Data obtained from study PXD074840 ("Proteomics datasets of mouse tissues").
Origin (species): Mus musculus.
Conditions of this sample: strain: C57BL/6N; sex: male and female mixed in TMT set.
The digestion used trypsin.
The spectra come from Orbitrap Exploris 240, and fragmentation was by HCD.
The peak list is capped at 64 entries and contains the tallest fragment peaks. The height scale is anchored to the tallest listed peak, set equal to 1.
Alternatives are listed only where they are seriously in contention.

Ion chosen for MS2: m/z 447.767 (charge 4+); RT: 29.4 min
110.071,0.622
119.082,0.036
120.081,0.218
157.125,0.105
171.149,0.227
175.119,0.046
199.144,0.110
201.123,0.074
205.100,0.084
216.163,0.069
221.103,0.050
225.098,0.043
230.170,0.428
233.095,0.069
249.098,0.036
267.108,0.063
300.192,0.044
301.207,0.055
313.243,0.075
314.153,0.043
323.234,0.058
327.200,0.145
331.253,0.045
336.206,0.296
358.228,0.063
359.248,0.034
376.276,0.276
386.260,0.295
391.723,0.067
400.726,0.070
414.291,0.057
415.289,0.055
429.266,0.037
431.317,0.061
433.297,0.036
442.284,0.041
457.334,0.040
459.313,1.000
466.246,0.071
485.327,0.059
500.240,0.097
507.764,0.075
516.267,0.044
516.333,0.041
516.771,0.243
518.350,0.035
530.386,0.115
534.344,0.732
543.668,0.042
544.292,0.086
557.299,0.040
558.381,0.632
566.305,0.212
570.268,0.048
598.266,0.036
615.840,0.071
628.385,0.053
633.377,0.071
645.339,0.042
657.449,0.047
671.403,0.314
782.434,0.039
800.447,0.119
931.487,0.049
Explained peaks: b2 at 459.313 | y3 at 534.344 | b3 at 558.381 | Imm-H at 110.071 | cleaved tag at 230.170 | y4 at 671.403 | y4++ at 336.206 | y1 at 376.276 | y7++ at 516.771 | internal VV-CO at 171.149 | y8++ at 566.305 | y4-H2O++ at 327.200 | y5 at 800.447 | a3 at 530.386 | internal VV at 199.144 | internal TM-CO at 205.100 | y7-H2O++ at 507.764 | internal VT at 201.123 | y9++ at 615.840 | y6++ at 466.246 | y5++ at 400.726 | internal TM at 233.095 | y5-H2O++ at 391.723 | internal EH at 267.108 | a2 at 431.317 | y6 at 931.487 | b4 at 657.449 | internal VVT at 300.192 | internal HS at 225.098 | y3-H2O at 516.333 | b2-NH3 at 442.284 | y8-H2O++ at 557.299 | internal K(tmt)V at 457.334 | y5-H2O at 782.434 | internal EH-H2O at 249.098 | y1-NH3 at 359.248
Candidate sequences:
1. TK(tmt)VVVTMEHSAK(tmt)	confident
Modifications: a TMT 6/10/11-plex tag on K2 and a TMT 6/10/11-plex tag on K12; Molecular formula: C73[13C]8H140N18[15N]2O22S; Theoretical neutral mass: 1787.0381 Da; Explained intensity: 77%; Protein match: Succinyl-CoA:3-ketoacid coenzyme A transferase 1, mitochondrial (Oxct1, Q9D0K2); Position in protein: 435-446; Organism: Mus musculus; Precursor neutral mass: 1787.039 Da